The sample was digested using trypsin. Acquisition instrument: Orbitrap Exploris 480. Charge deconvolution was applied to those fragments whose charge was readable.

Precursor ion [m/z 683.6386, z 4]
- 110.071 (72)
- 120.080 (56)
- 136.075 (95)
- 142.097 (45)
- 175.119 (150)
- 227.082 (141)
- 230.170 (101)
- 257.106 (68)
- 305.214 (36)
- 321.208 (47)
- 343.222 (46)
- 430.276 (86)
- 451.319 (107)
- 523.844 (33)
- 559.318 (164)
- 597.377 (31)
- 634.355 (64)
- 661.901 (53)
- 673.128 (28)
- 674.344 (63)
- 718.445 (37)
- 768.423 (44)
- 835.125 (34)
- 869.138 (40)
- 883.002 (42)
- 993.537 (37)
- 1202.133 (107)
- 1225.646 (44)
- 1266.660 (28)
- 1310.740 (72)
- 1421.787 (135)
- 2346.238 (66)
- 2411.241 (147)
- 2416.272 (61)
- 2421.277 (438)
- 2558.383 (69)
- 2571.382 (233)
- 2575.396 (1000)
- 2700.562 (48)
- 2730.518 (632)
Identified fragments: y1 = 175.119, y4 = 430.276, y5 = 559.318, y6 = 674.344, y10 = 1421.787, b6 = 1310.740, tag ion = 305.214
Top hit: (+304.21)-IEDTK(+304.21)DLSK(+304.21)DDEAALR
Posterior probability: 0.90
Modifications: a TMTpro tag on the N-terminus, a TMTpro tag on K5 and a TMTpro tag on K9; Cleavages seen: 5 of 15; Observed mass: 2730.525 Da